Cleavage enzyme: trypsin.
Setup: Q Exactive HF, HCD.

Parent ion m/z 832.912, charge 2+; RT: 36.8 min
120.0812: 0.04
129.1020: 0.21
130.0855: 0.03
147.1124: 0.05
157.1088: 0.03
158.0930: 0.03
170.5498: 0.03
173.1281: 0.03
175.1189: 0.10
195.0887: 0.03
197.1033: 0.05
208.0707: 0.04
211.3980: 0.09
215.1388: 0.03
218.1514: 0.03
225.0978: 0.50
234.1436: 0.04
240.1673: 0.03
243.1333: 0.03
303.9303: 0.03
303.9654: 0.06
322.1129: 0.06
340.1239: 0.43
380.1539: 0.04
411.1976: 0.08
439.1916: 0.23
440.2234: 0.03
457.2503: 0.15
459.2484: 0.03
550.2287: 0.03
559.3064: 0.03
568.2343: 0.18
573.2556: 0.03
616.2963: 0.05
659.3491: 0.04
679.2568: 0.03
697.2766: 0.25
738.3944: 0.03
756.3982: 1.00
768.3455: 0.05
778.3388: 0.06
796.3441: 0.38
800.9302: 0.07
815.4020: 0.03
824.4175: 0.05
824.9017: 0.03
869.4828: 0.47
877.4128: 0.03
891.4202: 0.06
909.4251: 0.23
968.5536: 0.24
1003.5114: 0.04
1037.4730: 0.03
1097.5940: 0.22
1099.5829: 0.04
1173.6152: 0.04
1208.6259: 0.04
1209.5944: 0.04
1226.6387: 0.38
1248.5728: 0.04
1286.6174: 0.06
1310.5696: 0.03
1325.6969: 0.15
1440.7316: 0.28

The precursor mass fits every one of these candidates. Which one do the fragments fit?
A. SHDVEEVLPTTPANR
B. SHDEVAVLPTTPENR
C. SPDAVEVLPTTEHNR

Option: A; peptide: SHDVEEVLPTTPANR.

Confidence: 99%
Fragment annotation:
  157.1088 y1-18
  158.0930 y1-17
  175.1189 y1
  197.1033 a2
  225.0978 b2
  322.1129 b3-18
  340.1239 b3
  411.1976 a4
  439.1916 b4
  440.2234 y4-17
  457.2503 y4
  550.2287 b5-18
  568.2343 b5
  659.3491 y6
  697.2766 b6
  738.3944 y7-18
  756.3982 y7
  768.3455 a7
  778.3388 b7-18
  796.3441 b7
  869.4828 y8
  891.4202 b8-18
  909.4251 b8
  968.5536 y9
  1097.5940 y10
  1208.6259 y11-18
  1226.6387 y11
  1325.6969 y12
  1440.7316 y13